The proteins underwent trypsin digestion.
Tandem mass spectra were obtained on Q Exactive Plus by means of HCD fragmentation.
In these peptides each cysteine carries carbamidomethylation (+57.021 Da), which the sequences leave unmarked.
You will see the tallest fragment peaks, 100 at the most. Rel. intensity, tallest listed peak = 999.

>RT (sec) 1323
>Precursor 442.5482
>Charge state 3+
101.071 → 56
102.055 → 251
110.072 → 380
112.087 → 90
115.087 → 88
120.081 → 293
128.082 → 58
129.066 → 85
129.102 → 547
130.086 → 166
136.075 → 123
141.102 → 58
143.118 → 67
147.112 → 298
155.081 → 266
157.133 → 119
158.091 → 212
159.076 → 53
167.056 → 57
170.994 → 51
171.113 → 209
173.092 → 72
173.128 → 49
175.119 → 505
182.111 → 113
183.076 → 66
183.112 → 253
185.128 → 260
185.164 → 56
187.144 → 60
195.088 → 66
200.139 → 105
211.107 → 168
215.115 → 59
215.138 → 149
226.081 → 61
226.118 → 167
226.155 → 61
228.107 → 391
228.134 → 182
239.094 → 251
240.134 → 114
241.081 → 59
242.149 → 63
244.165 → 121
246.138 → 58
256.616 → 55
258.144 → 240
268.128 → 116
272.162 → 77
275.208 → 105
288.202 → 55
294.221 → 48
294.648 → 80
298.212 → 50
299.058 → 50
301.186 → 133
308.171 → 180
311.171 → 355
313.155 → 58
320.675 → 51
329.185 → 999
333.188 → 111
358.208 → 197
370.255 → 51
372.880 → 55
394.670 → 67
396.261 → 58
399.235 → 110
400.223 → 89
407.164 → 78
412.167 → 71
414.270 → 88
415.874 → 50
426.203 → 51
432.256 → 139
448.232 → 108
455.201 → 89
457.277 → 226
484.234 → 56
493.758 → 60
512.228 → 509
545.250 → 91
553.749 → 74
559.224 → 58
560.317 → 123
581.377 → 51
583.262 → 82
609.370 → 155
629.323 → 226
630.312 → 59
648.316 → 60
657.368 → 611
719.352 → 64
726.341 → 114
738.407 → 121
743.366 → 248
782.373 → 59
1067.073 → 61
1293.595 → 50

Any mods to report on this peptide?
Yes. Modification list: oxidation on M4.

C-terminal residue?
It is lysine (K).

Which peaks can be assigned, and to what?
y1 +K (147.112); y2 +P (244.165); y3 +G (301.186); y4 +G (358.208); y5 +V (457.277); y7 +GD (629.323); y8 +N (743.366); b2 +HG (195.088); b3 +L (308.171); b4 +M(+15.99) (455.201); b4^2 (228.107); b5 +G (512.228); b5^2 (256.616); b6 +A (583.262); y1-18 (129.102); y1-17 (130.086); y2-18 (226.155); y8-17 (726.341); b5-64 (448.232); a5 (484.234); internal VGGP (311.171); immonium H (110.072)

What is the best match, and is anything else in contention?
HGLM(+15.99)GANGDVGGPK [firm]
Likely co-fragmented peptide: LNPQVASR, charge 2, m/z 442.75; its peaks: y1 (175.119); b2 (228.134); y3 (333.188); y4 (432.256); y5 (560.317); y6 (657.368)